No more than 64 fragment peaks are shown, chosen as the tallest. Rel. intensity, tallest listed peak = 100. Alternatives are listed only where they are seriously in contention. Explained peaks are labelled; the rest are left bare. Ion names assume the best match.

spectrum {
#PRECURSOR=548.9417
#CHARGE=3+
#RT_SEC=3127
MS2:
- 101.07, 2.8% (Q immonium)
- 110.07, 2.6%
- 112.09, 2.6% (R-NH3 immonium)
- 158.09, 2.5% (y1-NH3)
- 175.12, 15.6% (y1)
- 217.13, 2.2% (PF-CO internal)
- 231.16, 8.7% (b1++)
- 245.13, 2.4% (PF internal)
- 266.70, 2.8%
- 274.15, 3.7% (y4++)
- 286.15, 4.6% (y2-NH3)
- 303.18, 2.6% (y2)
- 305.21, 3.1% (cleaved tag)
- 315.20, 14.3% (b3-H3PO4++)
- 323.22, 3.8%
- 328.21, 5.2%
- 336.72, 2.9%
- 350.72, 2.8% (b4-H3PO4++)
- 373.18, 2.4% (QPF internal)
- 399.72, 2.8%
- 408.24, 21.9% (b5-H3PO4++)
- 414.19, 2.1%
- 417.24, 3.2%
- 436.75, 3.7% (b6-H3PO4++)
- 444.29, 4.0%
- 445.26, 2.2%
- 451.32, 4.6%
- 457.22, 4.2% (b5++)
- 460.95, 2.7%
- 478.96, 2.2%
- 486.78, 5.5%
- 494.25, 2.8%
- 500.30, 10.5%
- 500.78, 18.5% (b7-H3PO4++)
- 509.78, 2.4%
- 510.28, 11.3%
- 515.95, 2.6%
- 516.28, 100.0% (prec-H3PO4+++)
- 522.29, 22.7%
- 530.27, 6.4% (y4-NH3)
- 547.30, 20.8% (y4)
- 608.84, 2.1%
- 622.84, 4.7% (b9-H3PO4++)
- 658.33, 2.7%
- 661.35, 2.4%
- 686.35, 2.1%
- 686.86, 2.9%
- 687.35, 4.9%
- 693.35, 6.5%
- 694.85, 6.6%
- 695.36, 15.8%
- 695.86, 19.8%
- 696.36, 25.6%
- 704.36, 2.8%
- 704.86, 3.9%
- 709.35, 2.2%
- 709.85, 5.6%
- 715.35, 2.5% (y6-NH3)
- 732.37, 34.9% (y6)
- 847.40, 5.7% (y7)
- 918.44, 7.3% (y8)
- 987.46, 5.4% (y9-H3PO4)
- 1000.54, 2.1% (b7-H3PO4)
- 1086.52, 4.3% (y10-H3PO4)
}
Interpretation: (+304.21)-RVS(+79.97)ADGQPFQR (high)
Modifications: a TMTpro tag on the N-terminus and phosphorylation on S3
Theoretical neutral mass: 1643.8106 Da
Precursor mass error: -4.4 ppm
Matched intensity: 60%

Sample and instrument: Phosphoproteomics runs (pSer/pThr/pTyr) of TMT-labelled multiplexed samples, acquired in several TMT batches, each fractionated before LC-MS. Sample details: fraction: 6. Digestion enzyme: trypsin. These are HCD spectra.